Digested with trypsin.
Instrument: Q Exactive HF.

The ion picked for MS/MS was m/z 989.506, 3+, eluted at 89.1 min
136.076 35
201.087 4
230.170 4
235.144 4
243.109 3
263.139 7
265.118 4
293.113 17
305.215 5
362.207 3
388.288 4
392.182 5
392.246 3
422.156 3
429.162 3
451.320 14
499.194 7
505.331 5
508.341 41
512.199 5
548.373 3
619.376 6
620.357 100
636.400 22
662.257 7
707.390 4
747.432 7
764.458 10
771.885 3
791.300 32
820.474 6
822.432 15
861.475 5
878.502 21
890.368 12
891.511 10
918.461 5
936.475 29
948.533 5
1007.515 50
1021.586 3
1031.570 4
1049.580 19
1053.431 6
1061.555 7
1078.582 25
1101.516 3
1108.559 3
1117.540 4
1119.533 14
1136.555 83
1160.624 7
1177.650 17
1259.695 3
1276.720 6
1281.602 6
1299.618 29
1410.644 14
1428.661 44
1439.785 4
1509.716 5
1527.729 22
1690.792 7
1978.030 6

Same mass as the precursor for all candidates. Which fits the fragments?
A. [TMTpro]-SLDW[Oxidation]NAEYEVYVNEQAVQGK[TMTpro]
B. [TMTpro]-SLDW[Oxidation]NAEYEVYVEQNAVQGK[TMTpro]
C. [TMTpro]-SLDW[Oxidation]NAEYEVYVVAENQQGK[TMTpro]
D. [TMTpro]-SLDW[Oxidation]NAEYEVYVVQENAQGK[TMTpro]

Select C ([TMTpro]-SLDW[Oxidation]NAEYEVYVVAENQQGK[TMTpro]).

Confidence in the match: fairly high
Fragment assignments:
b3+: 620.357
b7+: 1136.555
b6+: 1007.515
b9+: 1428.661
y2+: 508.341
imm. Y: 136.076
b8+: 1299.618
b5+: 936.475
y7+: 1078.582
b10+: 1527.729
y3+: 636.400
y5+: 878.502
y8+: 1177.650
internal-EY: 293.113
b4+: 822.432
b9-H2O+: 1410.644
y1+: 451.320
b7-NH3+: 1119.533
y4+: 764.458
internal-VY: 263.139
y7-NH3+: 1061.555
y4-NH3+: 747.432
y8-NH3+: 1160.624
b11+: 1690.792
b8-H2O+: 1281.602
y9+: 1276.720
y3-NH3+: 619.376
internal-YEV: 392.182
b2+: 505.331
b5-H2O+: 918.461
y5-NH3+: 861.475
b10-H2O+: 1509.716
whole tag: 305.215
internal-VY-CO: 235.144
y10+: 1439.785
internal-EY-CO: 265.118
internal-AE: 201.087
internal-EYE: 422.156
b1+: 392.246
a7+: 1108.559
internal-NQ: 243.109
y9-NH3+: 1259.695
internal-VYV: 362.207